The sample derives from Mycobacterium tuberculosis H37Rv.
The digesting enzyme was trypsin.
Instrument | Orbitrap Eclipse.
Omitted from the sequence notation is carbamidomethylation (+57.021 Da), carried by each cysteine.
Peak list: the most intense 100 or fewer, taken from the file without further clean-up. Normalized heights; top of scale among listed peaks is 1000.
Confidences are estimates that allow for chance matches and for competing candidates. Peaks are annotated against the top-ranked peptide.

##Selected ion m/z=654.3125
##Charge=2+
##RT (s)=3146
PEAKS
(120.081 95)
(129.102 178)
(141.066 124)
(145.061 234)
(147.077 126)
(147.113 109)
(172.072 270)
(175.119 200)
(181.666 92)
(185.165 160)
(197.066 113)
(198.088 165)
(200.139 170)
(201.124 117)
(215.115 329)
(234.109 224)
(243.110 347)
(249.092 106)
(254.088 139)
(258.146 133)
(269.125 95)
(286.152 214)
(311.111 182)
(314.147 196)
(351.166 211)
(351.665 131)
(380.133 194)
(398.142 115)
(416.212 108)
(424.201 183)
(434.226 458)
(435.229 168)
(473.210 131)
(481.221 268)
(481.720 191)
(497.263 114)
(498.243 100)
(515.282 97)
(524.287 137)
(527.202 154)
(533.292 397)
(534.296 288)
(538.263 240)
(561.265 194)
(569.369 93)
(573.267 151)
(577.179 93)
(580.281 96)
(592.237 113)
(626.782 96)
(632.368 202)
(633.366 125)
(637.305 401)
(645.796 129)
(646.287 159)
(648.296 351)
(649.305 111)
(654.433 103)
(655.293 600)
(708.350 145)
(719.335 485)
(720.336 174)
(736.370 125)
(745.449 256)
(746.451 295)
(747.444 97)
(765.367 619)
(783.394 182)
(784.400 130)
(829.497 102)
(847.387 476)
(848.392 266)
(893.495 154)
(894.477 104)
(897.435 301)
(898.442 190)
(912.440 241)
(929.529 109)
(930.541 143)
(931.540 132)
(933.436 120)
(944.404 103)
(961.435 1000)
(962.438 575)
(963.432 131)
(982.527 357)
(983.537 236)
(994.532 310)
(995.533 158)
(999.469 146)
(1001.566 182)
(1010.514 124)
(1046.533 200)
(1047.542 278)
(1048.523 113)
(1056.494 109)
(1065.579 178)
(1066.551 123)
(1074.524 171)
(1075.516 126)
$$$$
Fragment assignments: y2 at 147.077, y3 at 234.109, internal ISG at 258.146, internal AQN at 314.147, b6-H2O++ at 351.166, b6-H2O++ isotope at 351.665, b7++ at 424.201, b8++ at 481.221, b8++ isotope at 481.720, b4-CH4SO at 497.263, b4 at 561.265, parent-NH3++ at 645.796, b5 at 648.296, b5 isotope at 649.305, b6 at 719.335, b6 isotope at 720.336, b7-CH4SO at 783.394, b7-CH4SO isotope at 784.400, b7 at 847.387, b7 isotope at 848.392, b8-CH4SO at 897.435, b8-CH4SO isotope at 898.442, a8 at 933.436, b8-NH3 at 944.404, b8 at 961.435, b8 isotope at 962.438, b9-H2O at 1056.494, b9 at 1074.524
Top hit: RM(ox)WASAQNISGA (confidence 85%); or RMW(ox)ASAQNISGA (confidence 15%)
Too few site-determining ions to place the modification firmly.
Mods: oxidation on M2; Formula: C54H86N18O18S; Mass error: +1.2 ppm; Cleavages seen: 7 of 11; Observed mass: 1306.610 Da; Peptide ends: one end was not made by the enzyme; Order taken from the database: R1-A4, G11-A12